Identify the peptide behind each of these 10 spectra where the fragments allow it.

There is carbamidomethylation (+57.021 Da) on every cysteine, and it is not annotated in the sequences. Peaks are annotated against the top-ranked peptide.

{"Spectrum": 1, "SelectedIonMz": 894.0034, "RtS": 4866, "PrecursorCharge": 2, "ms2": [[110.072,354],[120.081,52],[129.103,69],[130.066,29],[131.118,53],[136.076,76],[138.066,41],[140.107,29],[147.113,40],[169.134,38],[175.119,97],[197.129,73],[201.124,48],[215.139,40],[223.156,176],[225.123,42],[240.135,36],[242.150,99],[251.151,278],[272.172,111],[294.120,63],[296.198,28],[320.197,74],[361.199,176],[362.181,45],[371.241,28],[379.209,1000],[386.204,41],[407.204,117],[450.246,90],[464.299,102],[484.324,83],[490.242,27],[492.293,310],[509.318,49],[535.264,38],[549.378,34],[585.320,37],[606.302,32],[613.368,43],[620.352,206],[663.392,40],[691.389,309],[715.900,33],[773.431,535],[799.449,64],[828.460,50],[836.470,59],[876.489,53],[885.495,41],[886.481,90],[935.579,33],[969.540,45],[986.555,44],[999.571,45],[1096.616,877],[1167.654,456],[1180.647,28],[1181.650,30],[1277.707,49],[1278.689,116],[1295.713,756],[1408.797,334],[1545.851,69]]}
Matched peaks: y2+ +RP 272.172; y3+ +V 371.241; y4+ +L 484.324; y5+ +E 613.368; y6+ +W 799.449; y7+ +S 886.481; y8+ +L 999.571; y9+ +P 1096.616; y10+ +A 1167.654; y11+ +Q 1295.713; y12+ +I 1408.797; y13+ +H 1545.851; y13++ 773.431; b2+ +LQ 242.150; b3+ +H 379.209; b4+ +I 492.293; b5+ +Q 620.352; b6+ +A 691.389; b14++ 836.470; y11-H2O+ 1277.707; y11-NH3+ 1278.689; y14-H2O++ 828.460; b2-NH3+ 225.123; b3-H2O+ 361.199; b3-NH3+ 362.181; a4+ 464.299; a6+ 663.392; parent-NH3++ 885.495; internal-LS 201.124; internal-HI-CO 223.156; internal-HI 251.151; internal-HIQA 450.246; H immonium 110.072
Sequence: LQHIQAPLSWELVRP (99%)
Molecular formula: C83H131N23O21 | Residues the ladder does not order: L1-Q2

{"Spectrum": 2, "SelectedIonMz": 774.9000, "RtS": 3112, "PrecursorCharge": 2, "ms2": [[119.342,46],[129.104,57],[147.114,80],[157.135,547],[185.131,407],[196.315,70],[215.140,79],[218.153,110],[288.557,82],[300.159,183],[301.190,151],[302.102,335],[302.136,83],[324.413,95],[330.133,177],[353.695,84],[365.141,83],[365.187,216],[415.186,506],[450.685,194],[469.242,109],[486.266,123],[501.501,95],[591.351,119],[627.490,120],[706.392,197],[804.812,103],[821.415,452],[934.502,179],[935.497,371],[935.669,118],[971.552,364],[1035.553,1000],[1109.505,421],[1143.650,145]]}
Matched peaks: y1+ +K 147.114; y2+ +A 218.153; y3+ +M(ox) 365.187; y6+ +DLI 706.392; y7+ +D 821.415; y8+ +L 934.502; y9+ +T 1035.553; b2+ +LA 185.131; b3+ +D 300.159; b4+ +D 415.186; y1-H2O+ 129.104; y3-CH4SO+ 301.190; y9-CH4SO+ 971.552; a2+ 157.135; internal-TL 215.140; internal-ADD 302.102; internal-DDV 330.133
Sequence: LADDVTLDDLIM(ox)AK (99%)
Molecular formula: C66H113N15O25S | Residues the ladder does not order: L1-A2, D9-I11

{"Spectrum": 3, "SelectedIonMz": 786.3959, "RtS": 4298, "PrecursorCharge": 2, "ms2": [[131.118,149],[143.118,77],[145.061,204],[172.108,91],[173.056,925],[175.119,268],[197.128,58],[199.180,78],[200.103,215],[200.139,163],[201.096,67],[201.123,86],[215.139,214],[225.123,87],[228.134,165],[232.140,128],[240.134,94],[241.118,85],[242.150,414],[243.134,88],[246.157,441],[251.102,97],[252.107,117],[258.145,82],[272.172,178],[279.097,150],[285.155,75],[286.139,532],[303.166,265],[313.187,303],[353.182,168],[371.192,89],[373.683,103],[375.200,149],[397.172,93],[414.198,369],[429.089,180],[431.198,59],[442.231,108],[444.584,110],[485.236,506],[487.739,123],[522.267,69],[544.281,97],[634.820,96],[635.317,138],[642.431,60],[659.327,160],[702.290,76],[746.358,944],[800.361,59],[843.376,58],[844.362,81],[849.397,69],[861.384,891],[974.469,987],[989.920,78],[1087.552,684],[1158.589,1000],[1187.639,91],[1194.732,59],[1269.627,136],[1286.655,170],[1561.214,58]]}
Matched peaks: y1+ +R 175.119; y2+ +A 246.157; y3+ +E 375.200; y4+ +F 522.267; y5+ +H 659.327; y6+ +S 746.358; y6++ 373.683; y7+ +D 861.384; y7++ 431.198; y8+ +I 974.469; y8++ 487.739; y9+ +L 1087.552; y9++ 544.281; y10+ +A 1158.589; y11+ +Q 1286.655; b1+ +(carb)-E 173.056; b2+ +L 286.139; b3+ +Q 414.198; b4+ +A 485.236; y7-H2O+ 843.376; y7-NH3+ 844.362; y11-NH3+ 1269.627; y11-H2O++ 634.820; y11-NH3++ 635.317; b3-NH3+ 397.172; a1+ 145.061; a2+ 258.145; internal-QA-CO 172.108; internal-QA 200.103; internal-LQ 242.150; internal-LQA 313.187
Sequence: (carb)-ELQALIDSHFEAR (99%)
Molecular formula: C68H106N20O23 | Residues the ladder does not order: none

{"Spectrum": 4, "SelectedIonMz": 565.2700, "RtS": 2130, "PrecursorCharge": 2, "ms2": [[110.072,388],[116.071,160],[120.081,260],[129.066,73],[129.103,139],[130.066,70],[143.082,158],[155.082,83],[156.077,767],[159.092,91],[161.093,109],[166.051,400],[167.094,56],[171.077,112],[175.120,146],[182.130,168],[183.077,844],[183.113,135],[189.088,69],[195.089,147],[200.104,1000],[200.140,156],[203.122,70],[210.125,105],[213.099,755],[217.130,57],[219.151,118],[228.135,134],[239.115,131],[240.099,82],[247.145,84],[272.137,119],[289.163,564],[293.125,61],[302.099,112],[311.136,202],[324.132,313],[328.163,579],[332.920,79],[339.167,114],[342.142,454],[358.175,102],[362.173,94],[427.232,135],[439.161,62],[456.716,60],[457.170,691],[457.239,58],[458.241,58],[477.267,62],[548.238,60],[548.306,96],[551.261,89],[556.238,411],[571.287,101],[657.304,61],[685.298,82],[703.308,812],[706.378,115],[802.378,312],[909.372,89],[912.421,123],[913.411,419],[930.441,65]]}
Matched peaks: y1+ +H 156.077; y2+ +G 213.099; y3+ +E 342.142; y4+ +D 457.170; y5+ +V 556.238; y6+ +F 703.308; y7+ +V 802.378; y8+ +Q 930.441; b2+ +AQ 200.104; b3+ +Q 328.163; b4+ +V 427.232; y2-H2O+ 195.089; y3-H2O+ 324.132; y4-H2O+ 439.161; y6-H2O+ 685.298; y8-H2O+ 912.421; y8-NH3+ 913.411; y8-H2O++ 456.716; b2-NH3+ 183.077; b3-NH3+ 311.136; internal-QV-CO 200.140; internal-VF-CO 219.151; internal-QV 228.135; internal-VF 247.145; internal-DEG 302.099; internal-FVD 362.173; H immonium 110.072; F immonium 120.081
Sequence: AQQVFVDEGH (99%)
Molecular formula: C49H72N14O17 | Residues the ladder does not order: A1-Q2

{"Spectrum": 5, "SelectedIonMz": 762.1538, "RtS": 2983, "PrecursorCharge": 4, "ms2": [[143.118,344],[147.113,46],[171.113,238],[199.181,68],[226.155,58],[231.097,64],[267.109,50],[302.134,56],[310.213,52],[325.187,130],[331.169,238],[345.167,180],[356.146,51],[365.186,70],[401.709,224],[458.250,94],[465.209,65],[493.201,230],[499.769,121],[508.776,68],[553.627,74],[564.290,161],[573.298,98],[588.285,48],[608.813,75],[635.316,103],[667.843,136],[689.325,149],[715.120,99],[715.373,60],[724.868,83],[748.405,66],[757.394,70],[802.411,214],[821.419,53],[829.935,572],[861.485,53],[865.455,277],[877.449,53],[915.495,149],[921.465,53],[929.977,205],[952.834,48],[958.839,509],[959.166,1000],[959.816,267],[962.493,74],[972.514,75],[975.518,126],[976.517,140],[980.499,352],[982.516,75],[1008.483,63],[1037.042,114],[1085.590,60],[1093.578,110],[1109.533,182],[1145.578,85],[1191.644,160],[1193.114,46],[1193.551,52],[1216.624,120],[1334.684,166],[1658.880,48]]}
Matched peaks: y7+ 921.465; y25+++ 959.166; b2+ +VA 171.113; b9+ 972.514; b10+ +L 1085.590; y10-H2O+ 1216.624; y10-H2O++ 608.813; b24-NH3++ 1334.684; a2+ 143.118; internal-TEA 302.134; internal-PVL 310.213; internal-LNP 325.187; internal-PEE 356.146; internal-PEEH 493.201; internal-PEEHPV 689.325
Sequence: VAPEEHPVLLTEATLNPKANREKM(ox)TQI (60%)

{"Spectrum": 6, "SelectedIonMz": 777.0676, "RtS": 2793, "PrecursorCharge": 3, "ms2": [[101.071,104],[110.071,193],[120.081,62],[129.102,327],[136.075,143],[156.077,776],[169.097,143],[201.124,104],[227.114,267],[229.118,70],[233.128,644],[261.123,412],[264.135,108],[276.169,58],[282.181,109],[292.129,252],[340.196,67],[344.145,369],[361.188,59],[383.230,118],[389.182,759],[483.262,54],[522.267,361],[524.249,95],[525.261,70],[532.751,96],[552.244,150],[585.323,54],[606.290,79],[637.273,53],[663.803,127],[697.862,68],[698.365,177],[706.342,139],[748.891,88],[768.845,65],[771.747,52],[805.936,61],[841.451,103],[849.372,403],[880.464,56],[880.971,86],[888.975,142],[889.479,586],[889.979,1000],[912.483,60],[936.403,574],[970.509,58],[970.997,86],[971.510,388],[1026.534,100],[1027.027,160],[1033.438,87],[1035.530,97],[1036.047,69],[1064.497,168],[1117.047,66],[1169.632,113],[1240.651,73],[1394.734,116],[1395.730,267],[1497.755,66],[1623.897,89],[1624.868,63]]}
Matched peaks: y1+ +H 156.077; y2+ +A 227.114; y3+ +I 340.196; y8+ 912.483; y12+ 1394.734; y12++ 697.862; y16++ 888.975; y17++ +Y 970.509; b2+ +PY 261.123; b3+ +Q 389.182; b4+ +Y 552.244; y5-H2O+ 524.249; y16-NH3++ 880.464; a2+ 233.128; a3+ 361.188; internal-PAL 282.181; internal-PALT 383.230; Q immonium 101.071; H immonium 110.071; Y immonium 136.075; y12++ 13C 698.365; y16-NH3++ 13C 880.971; y16++ 13C 889.479; y16++ 13C2 889.979; y12+ 13C 1395.730
Sequence: PYQYPALTPEQKKELSDIAH with an M+1 precursor (70%); PYQYPALTPEQ(deam)KKELSDIAH (20%)

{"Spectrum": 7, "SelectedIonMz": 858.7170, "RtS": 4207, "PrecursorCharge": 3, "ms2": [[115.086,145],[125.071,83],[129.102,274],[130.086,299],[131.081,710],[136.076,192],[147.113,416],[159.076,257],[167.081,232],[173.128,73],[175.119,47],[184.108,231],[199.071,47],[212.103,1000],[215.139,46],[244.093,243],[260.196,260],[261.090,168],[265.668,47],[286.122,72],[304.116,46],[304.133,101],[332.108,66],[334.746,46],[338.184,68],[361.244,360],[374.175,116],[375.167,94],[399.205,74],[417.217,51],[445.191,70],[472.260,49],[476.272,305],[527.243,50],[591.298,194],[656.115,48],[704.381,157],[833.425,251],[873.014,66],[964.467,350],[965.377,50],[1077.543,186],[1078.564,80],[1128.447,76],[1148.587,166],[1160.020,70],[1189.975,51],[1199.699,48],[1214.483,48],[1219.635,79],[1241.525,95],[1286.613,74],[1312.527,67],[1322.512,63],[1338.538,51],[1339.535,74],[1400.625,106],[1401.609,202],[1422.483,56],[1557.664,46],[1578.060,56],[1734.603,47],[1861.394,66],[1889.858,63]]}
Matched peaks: y1+ +K 147.113; y2+ +L 260.196; y3+ +T 361.244; y4+ +D 476.272; y5+ +D 591.298; y6+ +L 704.381; y7+ +E 833.425; y7++ 417.217; y8+ +M 964.467; y9+ +I 1077.543; y10+ +A 1148.587; y1-H2O+ 129.102; y1-NH3+ 130.086; internal-DDT 332.108; internal-IME 374.175; internal-LDDT 445.191; Y immonium 136.076
Sequence: (ac)-PNYCYRCGNQAAIMELDDTLK (99%)
Molecular formula: C108H168N30O37S3 | Residues the ladder does not order: P1-A11

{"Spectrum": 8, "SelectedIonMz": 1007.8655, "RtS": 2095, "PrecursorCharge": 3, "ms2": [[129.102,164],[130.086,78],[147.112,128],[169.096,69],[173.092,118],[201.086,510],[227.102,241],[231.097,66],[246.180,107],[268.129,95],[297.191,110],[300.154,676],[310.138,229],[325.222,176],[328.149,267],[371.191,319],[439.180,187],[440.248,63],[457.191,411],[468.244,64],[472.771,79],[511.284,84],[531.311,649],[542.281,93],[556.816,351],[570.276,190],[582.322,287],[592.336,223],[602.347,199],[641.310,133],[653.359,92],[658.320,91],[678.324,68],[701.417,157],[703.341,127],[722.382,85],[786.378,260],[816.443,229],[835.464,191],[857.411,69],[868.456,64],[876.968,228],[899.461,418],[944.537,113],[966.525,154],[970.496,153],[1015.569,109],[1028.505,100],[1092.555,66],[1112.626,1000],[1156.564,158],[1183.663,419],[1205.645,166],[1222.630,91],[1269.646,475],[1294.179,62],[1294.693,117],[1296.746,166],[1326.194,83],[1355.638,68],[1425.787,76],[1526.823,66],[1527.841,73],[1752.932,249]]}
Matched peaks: y1+ +K 147.112; y2+ +V 246.180; y5+ +PST 531.311; y6+ +A 602.347; y7+ +V 701.417; y8+ +D 816.443; y9+ +K 944.537; y9++ 472.771; y10+ +A 1015.569; y11+ +P 1112.626; y11++ 556.816; y12+ +A 1183.663; y12++ 592.336; y13+ +I 1296.746; y14+ +E 1425.787; y15+ +T 1526.823; y17+ +PE 1752.932; y17++ 876.968; y25++ 1326.194; b2+ +AE 201.086; b3+ +V 300.154; b4+ +A 371.191; b5+ +P 468.244; b10+ 1028.505; b11+ +Q 1156.564; b12+ +L 1269.646; y1-H2O+ 129.102; y1-NH3+ 130.086; y17-NH3++ 868.456; b11-NH3++ 570.276; b12-CH4SO+ 1205.645; a2+ 173.092; a5+ 440.248; internal-AP 169.096; internal-PE 227.102; internal-ET 231.097; internal-PAK 297.191; internal-PET-H2O 310.138; internal-PVK 325.222; internal-PET 328.149; internal-PETE 457.191; internal-PAKDV 511.284; internal-PAKDVA 582.322; internal-PETEIA 641.310; internal-PVKDM(ox)A 658.320
Sequence: AEVAPVKDM(ox)AQLPETEIAPAKDVAPSTVK (99%)
Molecular formula: C132H221N33O45S | Residues the ladder does not order: A1-E2, V6-A10, P13-E14, P25-T27

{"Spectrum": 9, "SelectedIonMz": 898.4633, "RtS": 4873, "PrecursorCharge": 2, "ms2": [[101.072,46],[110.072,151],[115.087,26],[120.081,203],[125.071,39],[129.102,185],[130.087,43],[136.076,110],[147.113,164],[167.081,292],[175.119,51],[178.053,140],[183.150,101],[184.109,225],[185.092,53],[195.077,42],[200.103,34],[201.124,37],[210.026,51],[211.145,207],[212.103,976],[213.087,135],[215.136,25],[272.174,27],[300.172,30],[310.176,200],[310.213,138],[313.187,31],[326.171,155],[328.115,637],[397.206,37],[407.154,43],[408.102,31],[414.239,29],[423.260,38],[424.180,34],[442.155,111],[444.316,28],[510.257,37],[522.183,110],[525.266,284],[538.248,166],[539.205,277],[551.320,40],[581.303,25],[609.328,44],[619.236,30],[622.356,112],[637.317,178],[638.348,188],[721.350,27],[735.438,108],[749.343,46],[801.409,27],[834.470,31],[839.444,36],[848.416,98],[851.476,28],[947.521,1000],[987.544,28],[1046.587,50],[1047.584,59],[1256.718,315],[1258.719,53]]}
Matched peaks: y1+ +K 147.113; y2+ +Y 310.176; y3+ +I 423.260; y4+ +Q 551.320; y5+ +A 622.356; y6+ +I 735.438; y8+ +PD 947.521; y9+ +V 1046.587; y11+ +PL 1256.718; b2+ +PN 212.103; b4+ +PD 424.180; b5+ +D 539.205; b7+ +PL 749.343; b8+ +V 848.416; y1-H2O+ 129.102; y1-NH3+ 130.087; b2-NH3+ 195.077; b4-NH3+ 407.154; b5-NH3+ 522.183; b6-NH3+ 619.236; a2+ 184.109; a7+ 721.350; internal-PL-CO 183.150; internal-PD-CO 185.092; internal-AQ 200.103; internal-PL 211.145; internal-PD 213.087; internal-PLV 310.213; internal-IAQ 313.187; internal-DPL 326.171; internal-PDD 328.115; internal-PDIA 397.206; internal-NPDD 442.155; internal-PDIAQ 525.266; internal-PDDPL 538.248; internal-PDDPLV 637.317; internal-PDIAQI 638.348; Q immonium 101.072; Y immonium 136.076; y9+ 13C 1047.584
Sequence: PNPDDPLVPDIAQIYK with an M+1 precursor (90%)
Molecular formula: C82H127N19O26 | Residues the ladder does not order: P1-N2, P3-D4, P6-L7, P9-D10

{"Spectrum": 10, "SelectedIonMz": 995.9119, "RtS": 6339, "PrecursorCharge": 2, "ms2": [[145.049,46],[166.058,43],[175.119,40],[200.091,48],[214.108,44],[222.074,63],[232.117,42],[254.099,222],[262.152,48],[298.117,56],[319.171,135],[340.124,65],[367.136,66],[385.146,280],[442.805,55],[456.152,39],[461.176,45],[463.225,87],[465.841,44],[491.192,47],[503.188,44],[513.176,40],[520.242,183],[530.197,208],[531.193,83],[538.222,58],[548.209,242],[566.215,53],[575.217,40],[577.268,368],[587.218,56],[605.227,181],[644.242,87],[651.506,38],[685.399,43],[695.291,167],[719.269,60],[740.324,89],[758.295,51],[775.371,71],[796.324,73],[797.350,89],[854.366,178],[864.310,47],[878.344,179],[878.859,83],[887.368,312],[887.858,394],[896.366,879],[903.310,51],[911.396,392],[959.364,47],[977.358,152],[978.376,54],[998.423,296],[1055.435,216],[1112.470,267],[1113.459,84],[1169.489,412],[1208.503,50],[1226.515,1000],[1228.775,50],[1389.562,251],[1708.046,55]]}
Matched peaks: y1+ +R 175.119; y2+ +S 262.152; y3+ +G 319.171; y5+ +GS 463.225; y6+ +G 520.242; y7+ +G 577.268; y8+ +Y 740.324; y9+ +G 797.350; y10+ +G 854.366; y11+ +G 911.396; y12+ +S 998.423; y13+ +G 1055.435; y14+ +G 1112.470; y15+ +G 1169.489; y16+ +G 1226.515; y17+ +Y 1389.562; y17++ 695.291; y23++ 896.366; y16-H2O+ 1208.503; y23-H2O++ 887.368; y23-NH3++ 887.858
Sequence: (carb)-RGGSGGSYGGGGSGGGYGGGSGSR (90%)
Molecular formula: C76H115N31O33 | Residues the ladder does not order: G2-S7, G20-S21

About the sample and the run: Sample organism: Homo sapiens. Ions fragmented via HCD.